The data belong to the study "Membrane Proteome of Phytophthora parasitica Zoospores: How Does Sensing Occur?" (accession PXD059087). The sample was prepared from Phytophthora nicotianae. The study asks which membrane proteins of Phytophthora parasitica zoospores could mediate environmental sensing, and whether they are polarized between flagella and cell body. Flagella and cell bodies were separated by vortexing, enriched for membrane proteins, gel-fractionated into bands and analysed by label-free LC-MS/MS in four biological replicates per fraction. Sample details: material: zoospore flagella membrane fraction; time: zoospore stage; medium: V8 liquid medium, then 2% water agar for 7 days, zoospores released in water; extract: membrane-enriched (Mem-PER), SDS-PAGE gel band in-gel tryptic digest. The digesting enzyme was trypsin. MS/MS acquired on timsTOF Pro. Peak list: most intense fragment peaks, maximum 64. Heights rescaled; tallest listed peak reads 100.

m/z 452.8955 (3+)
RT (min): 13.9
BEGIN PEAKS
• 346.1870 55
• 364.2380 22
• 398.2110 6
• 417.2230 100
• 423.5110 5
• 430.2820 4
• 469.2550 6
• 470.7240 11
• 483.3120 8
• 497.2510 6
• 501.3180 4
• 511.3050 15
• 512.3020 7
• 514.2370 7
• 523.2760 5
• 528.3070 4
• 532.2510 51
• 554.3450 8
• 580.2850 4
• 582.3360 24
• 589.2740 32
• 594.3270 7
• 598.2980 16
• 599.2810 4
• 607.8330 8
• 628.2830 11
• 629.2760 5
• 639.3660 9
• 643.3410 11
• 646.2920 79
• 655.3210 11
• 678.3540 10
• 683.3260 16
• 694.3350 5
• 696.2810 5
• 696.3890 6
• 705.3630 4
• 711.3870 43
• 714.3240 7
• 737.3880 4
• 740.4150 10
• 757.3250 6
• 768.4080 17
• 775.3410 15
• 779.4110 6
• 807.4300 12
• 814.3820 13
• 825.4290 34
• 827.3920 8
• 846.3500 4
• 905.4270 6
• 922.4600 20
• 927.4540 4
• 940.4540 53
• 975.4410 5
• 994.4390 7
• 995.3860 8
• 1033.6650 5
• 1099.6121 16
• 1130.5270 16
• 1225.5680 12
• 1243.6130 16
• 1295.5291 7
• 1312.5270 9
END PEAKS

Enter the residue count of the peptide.
It has 13 residues.

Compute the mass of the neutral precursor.
1355.665 Da [(m/z − 1.00728) × 3].

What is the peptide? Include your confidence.
LLHFAEGGDAGNR
Confidence: 99%
Also possible: none found

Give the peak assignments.
346.1870 y3; 417.2230 y4; 532.2510 y5; 589.2740 y6; 646.2920 y7; 775.3410 y8; 364.2380 b3; 511.3050 b4; 582.3360 b5; 711.3870 b6; 768.4080 b7; 825.4290 b8; 940.4540 b9; 470.7240 b9++; 514.2370 y5-H2O; 628.2830 y7-H2O; 629.2760 y7-NH3; 757.3250 y8-H2O; 975.4410 y10-H2O; 1225.5680 y12-H2O; 807.4300 b8-H2O; 922.4600 b9-H2O; 497.2510 b10-H2O++; 483.3120 a4; 554.3450 a5; 740.4150 a7; 469.2550 internal-LHFA

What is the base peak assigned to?
That peak, m/z 417.2230, is y4: the last 4 residues (AGNR), charge 1+.

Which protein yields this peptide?
60S ribosomal protein L7 (L916_17206, W2I8D6), residues 276 to 288; number of other genes with the same peptide: 5.